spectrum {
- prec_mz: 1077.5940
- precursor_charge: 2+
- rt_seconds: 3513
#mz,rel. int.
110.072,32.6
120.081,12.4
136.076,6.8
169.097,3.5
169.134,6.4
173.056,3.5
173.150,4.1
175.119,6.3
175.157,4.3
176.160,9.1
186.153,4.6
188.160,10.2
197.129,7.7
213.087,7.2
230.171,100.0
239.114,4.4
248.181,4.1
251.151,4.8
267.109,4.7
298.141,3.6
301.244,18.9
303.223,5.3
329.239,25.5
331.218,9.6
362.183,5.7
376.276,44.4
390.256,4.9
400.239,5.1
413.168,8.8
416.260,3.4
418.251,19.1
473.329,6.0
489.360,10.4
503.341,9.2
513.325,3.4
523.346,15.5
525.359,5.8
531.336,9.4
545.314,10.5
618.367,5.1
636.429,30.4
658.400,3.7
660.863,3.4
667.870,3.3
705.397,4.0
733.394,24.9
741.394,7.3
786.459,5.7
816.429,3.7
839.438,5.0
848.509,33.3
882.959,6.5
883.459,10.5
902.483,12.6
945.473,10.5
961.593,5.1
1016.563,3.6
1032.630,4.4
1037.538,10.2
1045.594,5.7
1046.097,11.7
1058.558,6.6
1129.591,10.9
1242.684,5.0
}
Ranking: {"[TMT6plex]-TSISDM[Oxidation]ELALPDFLK[TMT6plex]": "99%"}
Modifications: a TMT 6/10/11-plex tag on the N-terminus, oxidation on M6 and a TMT 6/10/11-plex tag on K15
Mass error: +1.8 ppm
Bonds covered: 11 of 14
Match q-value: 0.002
Source protein: Cartilage-associated protein (Crtap, Q9CYD3)
Protein positions: 223-237
Taxon: Mus musculus
Measured neutral mass: 2153.173 Da
Peak labels: {"Imm-F": 120.08, "cleaved tag": 230.17, "a1": 303.22, "b1": 331.22, "y1": 376.28, "a2": 390.26, "b2-H2O": 400.24, "b2": 418.25, "y2": 489.36, "a3": 503.34, "b3-H2O": 513.33, "b3": 531.34, "b4": 618.37, "y3": 636.43, "a5": 705.40, "b5": 733.39, "b6-CH4SO": 816.43, "y5": 848.51, "b7-CH4SO": 945.47, "y6": 961.59, "y7": 1032.63, "parent-CH4SO++": 1045.59, "parent-CH4SO++ 13C": 1046.10, "b8-CH4SO": 1058.56, "b9-CH4SO": 1129.59, "b10-CH4SO": 1242.68}

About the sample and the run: The sample is from Mus musculus. The protease here was trypsin. Precursors were fragmented using HCD; instrument: Q Exactive.